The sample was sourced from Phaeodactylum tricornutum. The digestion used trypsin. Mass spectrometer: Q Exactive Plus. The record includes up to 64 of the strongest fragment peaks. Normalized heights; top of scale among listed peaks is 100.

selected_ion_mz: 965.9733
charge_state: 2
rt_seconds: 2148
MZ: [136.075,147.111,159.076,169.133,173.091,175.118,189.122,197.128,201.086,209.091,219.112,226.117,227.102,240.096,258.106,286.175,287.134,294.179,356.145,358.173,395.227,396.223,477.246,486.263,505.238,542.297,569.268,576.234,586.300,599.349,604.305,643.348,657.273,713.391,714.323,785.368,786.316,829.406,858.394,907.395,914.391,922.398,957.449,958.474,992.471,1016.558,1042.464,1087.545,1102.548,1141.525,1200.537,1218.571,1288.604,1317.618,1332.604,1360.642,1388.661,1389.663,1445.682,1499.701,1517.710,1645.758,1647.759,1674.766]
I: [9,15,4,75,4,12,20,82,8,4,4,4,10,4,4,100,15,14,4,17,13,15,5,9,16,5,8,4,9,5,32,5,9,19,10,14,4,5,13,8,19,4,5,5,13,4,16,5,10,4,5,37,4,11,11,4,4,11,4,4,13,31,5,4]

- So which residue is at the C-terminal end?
  It is lysine (K).

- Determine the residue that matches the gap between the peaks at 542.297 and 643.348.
  Gap of 101.051 observed, consistent with residue mass 101.048 for threonine (T).

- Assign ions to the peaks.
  {"136.075": "immonium Y", "147.111": "y1", "294.179": "y2", "395.227": "y3", "486.263": "b4", "542.297": "y4", "599.349": "b5", "643.348": "y5", "713.391": "b6", "829.406": "y7", "957.449": "prec-NH3^2", "992.471": "y8", "1102.548": "b9", "1200.537": "y10-H2O", "1218.571": "y10", "1288.604": "b11", "1332.604": "y11", "1389.663": "b12", "1445.682": "y12", "1674.766": "y14"}

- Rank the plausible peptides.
  KKNDLNPEYGETFTFK (high)
Probable co-eluting peptide: TGQAFVKPEETEAEQPVA, 2+, precursor 965.97. Ions: b2 159.076, y2 189.122, y3 286.175, b3 287.134, b4 358.173, b5 505.238, b6 604.305, b12 1317.618, b13 1388.661, b14 1517.710, b15 1645.758